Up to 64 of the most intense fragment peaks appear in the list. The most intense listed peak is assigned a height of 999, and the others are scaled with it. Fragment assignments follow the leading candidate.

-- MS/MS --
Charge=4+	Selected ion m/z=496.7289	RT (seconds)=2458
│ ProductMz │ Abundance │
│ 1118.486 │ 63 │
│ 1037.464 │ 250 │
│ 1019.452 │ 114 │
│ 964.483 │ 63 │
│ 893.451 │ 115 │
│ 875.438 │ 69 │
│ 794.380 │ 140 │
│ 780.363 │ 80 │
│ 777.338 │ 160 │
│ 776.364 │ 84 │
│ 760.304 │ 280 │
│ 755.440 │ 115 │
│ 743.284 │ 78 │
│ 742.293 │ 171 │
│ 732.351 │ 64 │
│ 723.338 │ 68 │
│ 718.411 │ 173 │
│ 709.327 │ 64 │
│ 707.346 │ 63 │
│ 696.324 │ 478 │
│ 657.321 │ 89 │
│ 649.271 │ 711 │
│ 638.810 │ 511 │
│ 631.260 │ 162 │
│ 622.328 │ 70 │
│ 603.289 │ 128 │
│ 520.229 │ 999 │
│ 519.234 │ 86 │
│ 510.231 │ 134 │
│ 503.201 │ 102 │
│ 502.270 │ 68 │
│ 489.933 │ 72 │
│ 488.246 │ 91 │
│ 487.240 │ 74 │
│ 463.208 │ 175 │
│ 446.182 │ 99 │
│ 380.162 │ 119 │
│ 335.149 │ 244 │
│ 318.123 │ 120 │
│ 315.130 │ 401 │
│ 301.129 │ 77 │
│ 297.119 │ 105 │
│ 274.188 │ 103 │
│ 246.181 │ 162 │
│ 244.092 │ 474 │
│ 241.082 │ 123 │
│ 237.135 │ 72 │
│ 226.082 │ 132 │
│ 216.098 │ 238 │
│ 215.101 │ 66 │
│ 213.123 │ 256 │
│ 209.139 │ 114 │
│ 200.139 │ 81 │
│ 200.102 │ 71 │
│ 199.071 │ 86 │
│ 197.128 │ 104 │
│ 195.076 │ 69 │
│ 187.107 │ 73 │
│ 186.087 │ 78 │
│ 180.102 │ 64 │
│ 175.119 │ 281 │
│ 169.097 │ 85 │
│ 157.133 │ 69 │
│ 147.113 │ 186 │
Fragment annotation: 175.119 y1 +R, 335.149 y2 +C(+57.02), 463.208 y3 +Q, 520.229 y4 +G, 649.271 y5 +E, 244.092 b2 +NE, 315.130 b3 +A, 1037.464 b10, 519.234 b10(2+), 318.123 y2-NH3, 446.182 y3-NH3, 503.201 y4-NH3, 631.260 y5-H2O, 760.304 y6-NH3, 380.162 y6-H2O(2+), 226.082 b2-H2O, 297.119 b3-H2O, 1019.452 b10-H2O, 510.231 b10-H2O(2+), 216.098 a2, 169.097 internal-SV-H2O, 186.087 internal-GQ, 187.107 internal-SV, 200.102 internal-QA
Likeliest peptide: NEAIQAAHDSVAQEGQC(+57.02)R
P(correct): 99%
Monoisotopic mass: 1982.8865 Da
Precursor error: +0.0 ppm
Explained intensity: 54%
Measured neutral mass: 1982.886 Da
Residues the ladder does not order: N1-E2, I4-S10, V11-Q13

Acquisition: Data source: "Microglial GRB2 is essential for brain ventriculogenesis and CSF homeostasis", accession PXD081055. Organism(s): Mus musculus. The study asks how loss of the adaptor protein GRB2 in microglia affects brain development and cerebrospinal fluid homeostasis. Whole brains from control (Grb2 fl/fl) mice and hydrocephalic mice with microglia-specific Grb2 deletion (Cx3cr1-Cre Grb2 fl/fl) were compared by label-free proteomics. Sample details: material: whole brain; genotype: microglia-specific Grb2 knockout (Cx3cr1-Cre Grb2 fl/fl); health: hydrocephalus. The protein sample was treated with trypsin for digestion. Fragmentation was carried out by HCD, with Q Exactive Plus as the instrument.